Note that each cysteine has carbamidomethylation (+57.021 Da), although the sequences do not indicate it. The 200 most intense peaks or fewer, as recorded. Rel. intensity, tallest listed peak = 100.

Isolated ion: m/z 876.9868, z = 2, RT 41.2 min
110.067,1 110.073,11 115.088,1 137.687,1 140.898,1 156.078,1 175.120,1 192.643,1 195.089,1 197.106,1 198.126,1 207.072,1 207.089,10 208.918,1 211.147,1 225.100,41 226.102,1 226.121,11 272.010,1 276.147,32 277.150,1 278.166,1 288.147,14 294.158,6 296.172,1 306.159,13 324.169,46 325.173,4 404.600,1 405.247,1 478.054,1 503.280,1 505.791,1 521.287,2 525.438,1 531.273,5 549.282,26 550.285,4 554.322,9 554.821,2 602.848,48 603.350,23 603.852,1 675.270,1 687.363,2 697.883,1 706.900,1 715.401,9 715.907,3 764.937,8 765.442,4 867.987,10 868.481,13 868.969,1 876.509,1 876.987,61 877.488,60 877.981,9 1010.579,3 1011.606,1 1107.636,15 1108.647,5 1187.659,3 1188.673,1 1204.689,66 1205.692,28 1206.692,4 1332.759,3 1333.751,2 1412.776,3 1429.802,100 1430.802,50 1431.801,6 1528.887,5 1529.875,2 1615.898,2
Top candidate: HSVPQPPPLLQQQQR - almost certain
Molecular formula: C77H125N25O22
Calculated monoisotopic mass: 1751.9431 Da
Bond coverage: 9 of 14
Source protein: CUGBP Elav-like family member 5 (CELF5, Q8N6W0)
Taxon: Homo sapiens
Observed mass: 1751.959 Da
Residues the ladder does not order: P8-L10
Assignments:
110.073	imm H
175.120	y1
197.106	a2
198.126	int. PQ-CO
207.089	b2-H2O
211.147	int. PL
225.100	b2
226.102	b2 iso1
226.121	int. PQ
296.172	a3
306.159	b3-H2O
324.169	b3
325.173	b3 iso1
505.791	y8²⁺
521.287	a5
531.273	b5-H2O
549.282	b5
550.285	b5 iso1
554.322	y9²⁺
554.821	y9²⁺ iso1
602.848	y10²⁺
603.350	y10²⁺ iso1
603.852	y10²⁺ iso2
687.363	y5
706.900	y12-NH3²⁺
715.401	y12²⁺
715.907	y12²⁺ iso1
764.937	y13²⁺
765.442	y13²⁺ iso1
867.987	prec-H2O²⁺
868.481	prec-NH3²⁺
876.987	prec²⁺
877.488	prec²⁺ iso1
1010.579	y8
1107.636	y9
1108.647	y9 iso1
1187.659	y10-NH3
1188.673	y10-NH3 iso1
1204.689	y10
1205.692	y10 iso1
1206.692	y10 iso2
1332.759	y11
1333.751	y11 iso1
1412.776	y12-NH3
1429.802	y12
1430.802	y12 iso1
1431.801	y12 iso2
1528.887	y13
1615.898	y14

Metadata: The sample derives from Homo sapiens. The fragmentation method was HCD.